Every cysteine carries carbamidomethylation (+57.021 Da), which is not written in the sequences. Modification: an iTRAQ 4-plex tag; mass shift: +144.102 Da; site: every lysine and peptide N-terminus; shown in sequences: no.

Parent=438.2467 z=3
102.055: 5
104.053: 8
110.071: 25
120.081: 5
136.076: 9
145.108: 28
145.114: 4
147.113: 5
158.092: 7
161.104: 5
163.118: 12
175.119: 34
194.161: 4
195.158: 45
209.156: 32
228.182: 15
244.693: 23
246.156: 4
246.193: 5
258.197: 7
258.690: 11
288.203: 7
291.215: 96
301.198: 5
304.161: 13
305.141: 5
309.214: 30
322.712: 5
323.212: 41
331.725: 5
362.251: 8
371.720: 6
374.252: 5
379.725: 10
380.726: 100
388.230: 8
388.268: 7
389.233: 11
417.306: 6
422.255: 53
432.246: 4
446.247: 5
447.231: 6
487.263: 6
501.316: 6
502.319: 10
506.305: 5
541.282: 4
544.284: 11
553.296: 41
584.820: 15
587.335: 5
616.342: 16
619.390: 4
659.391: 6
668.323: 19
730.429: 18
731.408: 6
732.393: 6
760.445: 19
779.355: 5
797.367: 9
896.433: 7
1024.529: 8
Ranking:
1. KVEDMMK (prob. 99%)
Formula: C48[13C]9H101N12[15N]3O15S2
Calculated mass: 1311.7256 Da
Error: -5.6 ppm
Intensity explained: 52%
Bond coverage: 6 of 6
Protein match: Elongation factor 2 (Eef2, P58252)
Observed mass: 1311.718 Da
Stretches of unproven order: none
Ions assigned:
102.06 Imm-E
104.05 Imm-M
145.11 tag ion
209.16 b1(2+)
258.69 b2(2+)
291.22 y1
323.21 b3(2+)
371.72 b4-H2O(2+)
380.73 b4(2+)
417.31 b1
422.26 y2
432.25 p-H2O(3+)
446.25 b5(2+)
553.30 y3
668.32 y4
760.45 b4
779.36 y5-H2O
797.37 y5
896.43 y6

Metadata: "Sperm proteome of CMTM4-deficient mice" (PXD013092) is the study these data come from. The specimen is from Mus musculus. Conditions of this sample: material: sperm; itraq mix: Cmtm4 knockout and wild type. Enzyme used for proteolysis: trypsin. Measured on Q Exactive.